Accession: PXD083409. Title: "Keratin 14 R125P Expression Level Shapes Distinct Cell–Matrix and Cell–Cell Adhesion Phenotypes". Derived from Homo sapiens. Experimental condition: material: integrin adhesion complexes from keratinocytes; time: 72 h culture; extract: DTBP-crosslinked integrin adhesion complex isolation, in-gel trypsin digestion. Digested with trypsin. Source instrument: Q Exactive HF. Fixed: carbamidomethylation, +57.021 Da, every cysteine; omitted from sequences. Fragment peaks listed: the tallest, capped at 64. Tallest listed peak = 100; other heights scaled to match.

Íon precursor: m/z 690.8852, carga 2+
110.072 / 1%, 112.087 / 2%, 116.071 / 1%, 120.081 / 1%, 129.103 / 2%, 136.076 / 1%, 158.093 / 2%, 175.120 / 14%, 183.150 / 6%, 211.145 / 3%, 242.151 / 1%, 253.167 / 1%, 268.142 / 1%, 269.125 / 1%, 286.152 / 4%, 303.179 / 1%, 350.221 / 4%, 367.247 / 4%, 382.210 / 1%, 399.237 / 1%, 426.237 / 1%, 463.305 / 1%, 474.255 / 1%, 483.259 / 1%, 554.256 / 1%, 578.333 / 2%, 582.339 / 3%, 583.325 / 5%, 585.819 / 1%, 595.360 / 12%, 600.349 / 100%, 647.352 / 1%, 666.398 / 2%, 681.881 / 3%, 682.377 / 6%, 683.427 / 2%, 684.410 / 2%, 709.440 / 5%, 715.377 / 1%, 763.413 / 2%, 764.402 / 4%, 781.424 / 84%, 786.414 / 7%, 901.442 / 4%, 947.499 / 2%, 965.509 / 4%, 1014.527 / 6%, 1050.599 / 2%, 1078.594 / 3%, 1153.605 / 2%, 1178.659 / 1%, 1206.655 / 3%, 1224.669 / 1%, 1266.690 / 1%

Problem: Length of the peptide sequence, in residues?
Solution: The peptide has 12 residues.

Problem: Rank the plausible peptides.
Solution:
- PLRLDADPSLQR	99%

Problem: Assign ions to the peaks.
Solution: [(175.12, "y1"), (303.18, "y2"), (600.35, "y5"), (715.38, "y6"), (786.41, "y7"), (901.44, "y8"), (1014.53, "y9"), (585.82, "y10^2"), (211.15, "b2"), (367.25, "b3"), (595.36, "b5"), (666.40, "b6"), (781.42, "b7"), (965.51, "b9"), (483.26, "b9^2"), (1078.59, "b10"), (1206.66, "b11"), (158.09, "y1-NH3"), (286.15, "y2-NH3"), (399.24, "y3-NH3"), (582.34, "y5-H2O"), (583.33, "y5-NH3"), (1153.61, "y10-NH3"), (1266.69, "y11-NH3"), (350.22, "b3-NH3"), (463.31, "b4-NH3"), (578.33, "b5-NH3"), (763.41, "b7-H2O"), (764.40, "b7-NH3"), (382.21, "b7-H2O^2"), (947.50, "b9-H2O"), (474.26, "b9-H2O^2"), (183.15, "a2"), (1050.60, "a10"), (1178.66, "a11"), (681.88, "precursor-H2O^2"), (682.38, "precursor-NH3^2"), (242.15, "internal LQ"), (426.24, "internal PSLQ"), (112.09, "immonium R-NH3")]

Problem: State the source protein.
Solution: Keratin, type II cytoskeletal 7 (KRT7, P08729), residues 75 to 86.

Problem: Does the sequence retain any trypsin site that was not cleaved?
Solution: 1 missed, following R3.

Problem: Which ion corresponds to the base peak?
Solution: m/z 600.349 is labelled y5, which refers to the last 5 residues (PSLQR), charge 1+.